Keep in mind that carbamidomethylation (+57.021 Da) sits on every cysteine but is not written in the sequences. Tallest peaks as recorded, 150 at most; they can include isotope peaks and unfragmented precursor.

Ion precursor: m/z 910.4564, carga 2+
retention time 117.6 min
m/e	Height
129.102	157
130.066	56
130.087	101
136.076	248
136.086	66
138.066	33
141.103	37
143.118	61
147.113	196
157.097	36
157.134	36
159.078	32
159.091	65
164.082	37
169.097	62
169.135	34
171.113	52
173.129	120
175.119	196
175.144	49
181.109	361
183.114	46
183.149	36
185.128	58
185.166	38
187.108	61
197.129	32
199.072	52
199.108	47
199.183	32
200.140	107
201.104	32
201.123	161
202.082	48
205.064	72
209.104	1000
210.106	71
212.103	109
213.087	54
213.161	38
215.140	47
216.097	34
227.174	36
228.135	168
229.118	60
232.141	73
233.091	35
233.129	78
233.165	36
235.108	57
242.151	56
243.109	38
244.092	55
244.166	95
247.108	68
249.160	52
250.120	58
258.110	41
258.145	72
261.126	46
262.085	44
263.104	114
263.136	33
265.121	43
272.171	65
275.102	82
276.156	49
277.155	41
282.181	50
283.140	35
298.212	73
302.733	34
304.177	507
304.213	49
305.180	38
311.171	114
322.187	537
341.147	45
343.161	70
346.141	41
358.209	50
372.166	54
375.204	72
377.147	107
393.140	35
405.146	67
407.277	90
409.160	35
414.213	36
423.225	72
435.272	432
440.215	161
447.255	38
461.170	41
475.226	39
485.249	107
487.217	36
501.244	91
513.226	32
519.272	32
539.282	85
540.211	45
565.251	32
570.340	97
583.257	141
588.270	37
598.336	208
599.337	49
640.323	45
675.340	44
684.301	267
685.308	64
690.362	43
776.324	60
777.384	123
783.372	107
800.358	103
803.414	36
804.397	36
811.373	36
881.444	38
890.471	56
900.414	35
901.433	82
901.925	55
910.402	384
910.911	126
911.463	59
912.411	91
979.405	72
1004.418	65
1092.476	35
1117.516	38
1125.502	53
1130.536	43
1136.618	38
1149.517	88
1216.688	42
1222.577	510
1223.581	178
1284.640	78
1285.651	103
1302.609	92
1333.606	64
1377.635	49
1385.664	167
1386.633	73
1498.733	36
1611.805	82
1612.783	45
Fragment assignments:
mz,ion
129.102,y1-H2O+
130.087,y1-NH3+
136.076,immonium Y
147.113,y1+
157.134,internal AL-CO
173.129,internal VT-CO
181.109,a2+
183.114,internal VT-H2O
185.128,internal AL
199.183,internal LL-CO
201.123,internal VT
209.104,b2+
210.106,b2+ isotope
212.103,internal PN
227.174,internal LL
229.118,internal VE
233.129,internal YP-CO
249.160,internal LY-CO
258.145,y2-H2O+
261.126,internal YP
262.085,internal TC
276.156,y2+
277.155,internal LY
298.212,internal ALL
304.177,b3-H2O+
305.180,b3-H2O+ isotope
311.171,internal PNV
322.187,b3+
343.161,internal NVE
407.277,a4+
423.225,y3+
435.272,b4+
440.215,internal PNVE
519.272,b9++
539.282,internal PNVEV
565.251,y4-H2O+
570.340,a5+
583.257,y4+
598.336,b5+
599.337,b5+ isotope
684.301,y5+
685.308,y5+ isotope
783.372,y6+
912.411,y7+
1136.618,b10+
1222.577,y10+
1223.581,y10+ isotope
1498.733,y12+
1611.805,y13+
ID: HALLYPNVEVTCFEK
Confidence: very high
PTMs: only the fixed ones
Chemical formula: C83H126N20O24S
Share of listed intensity explained: 54%
From protein: Flavin-containing monooxygenase (fmo-3, G5ECJ8)
Residues: 23-37
Neutral mass: 1818.898 Da

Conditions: Organisms in this study: Caenorhabditis elegans and Homo sapiens. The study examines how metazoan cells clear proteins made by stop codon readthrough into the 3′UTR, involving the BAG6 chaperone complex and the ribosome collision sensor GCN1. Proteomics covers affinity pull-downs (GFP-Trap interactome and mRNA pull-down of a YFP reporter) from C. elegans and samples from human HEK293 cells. Digest: trypsin. MS instrument: Q Exactive HF | fragmentation: HCD.